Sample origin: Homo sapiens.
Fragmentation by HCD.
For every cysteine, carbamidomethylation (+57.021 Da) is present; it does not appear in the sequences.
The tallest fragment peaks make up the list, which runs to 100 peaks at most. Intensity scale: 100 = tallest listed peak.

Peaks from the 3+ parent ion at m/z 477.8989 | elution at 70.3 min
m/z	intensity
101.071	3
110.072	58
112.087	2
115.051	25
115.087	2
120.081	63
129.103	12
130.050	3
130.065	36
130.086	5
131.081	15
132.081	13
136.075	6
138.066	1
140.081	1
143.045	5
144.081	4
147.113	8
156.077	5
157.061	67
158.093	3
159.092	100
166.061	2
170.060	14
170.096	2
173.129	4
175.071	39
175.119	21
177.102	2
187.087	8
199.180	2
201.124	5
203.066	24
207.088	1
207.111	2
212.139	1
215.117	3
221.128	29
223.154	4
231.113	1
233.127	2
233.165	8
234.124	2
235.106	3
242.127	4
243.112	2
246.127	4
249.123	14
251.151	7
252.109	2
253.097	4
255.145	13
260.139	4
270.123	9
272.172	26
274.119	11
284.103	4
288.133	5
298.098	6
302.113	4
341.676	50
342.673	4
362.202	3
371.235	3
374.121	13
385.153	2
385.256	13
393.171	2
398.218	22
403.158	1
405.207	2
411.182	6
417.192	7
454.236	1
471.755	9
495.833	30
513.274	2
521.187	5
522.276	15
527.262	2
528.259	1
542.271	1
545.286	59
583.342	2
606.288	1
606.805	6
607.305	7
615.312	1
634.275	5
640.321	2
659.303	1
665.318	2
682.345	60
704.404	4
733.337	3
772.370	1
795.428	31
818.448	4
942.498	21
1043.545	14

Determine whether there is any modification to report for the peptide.
Modifications to report: none.

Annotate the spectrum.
{"175.119": "y1", "272.172": "y2", "385.256": "y3", "545.286": "y4", "682.345": "y5", "341.676": "y5++", "795.428": "y6", "398.218": "y6++", "942.498": "y7", "471.755": "y7++", "1043.545": "y8", "522.276": "y8++", "615.312": "y9++", "203.066": "b2", "158.093": "y1-NH3", "255.145": "y2-NH3", "528.259": "y4-NH3", "665.318": "y5-NH3", "513.274": "y8-H2O++", "606.805": "y9-NH3++", "175.071": "a2", "221.128": "int TF-CO", "223.154": "int LH-CO", "231.113": "int TF-H2O", "246.127": "int CL-CO", "249.123": "int TF", "251.151": "int LH", "260.139": "int WT-CO", "270.123": "int WT-H2O", "274.119": "int CL", "288.133": "int WT", "298.098": "int HC", "302.113": "int DW", "385.153": "int DWT-H2O", "403.158": "int DWT", "411.182": "int LHC", "110.072": "imm. H", "112.087": "imm. R-NH3", "120.081": "imm. F", "159.092": "imm. W", "607.305": "y9-NH3++ iso1"}

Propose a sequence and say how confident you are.
#1 SDWTFLHCLPR, probability 99%

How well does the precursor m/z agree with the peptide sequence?
Theoretical m/z = 477.8994, thus error = -1.1 ppm.

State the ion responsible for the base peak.
The peak at m/z 159.092 belongs to imm. W, i.e. the immonium ion of tryptophan.

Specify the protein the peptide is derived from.
Ornithine transcarbamylase, mitochondrial (OTC, P00480), residues 296 to 306.

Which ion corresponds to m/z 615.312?
The identity of the m/z 615.312 peak is y9++: the last 9 residues (WTFLHCLPR), charge 2+.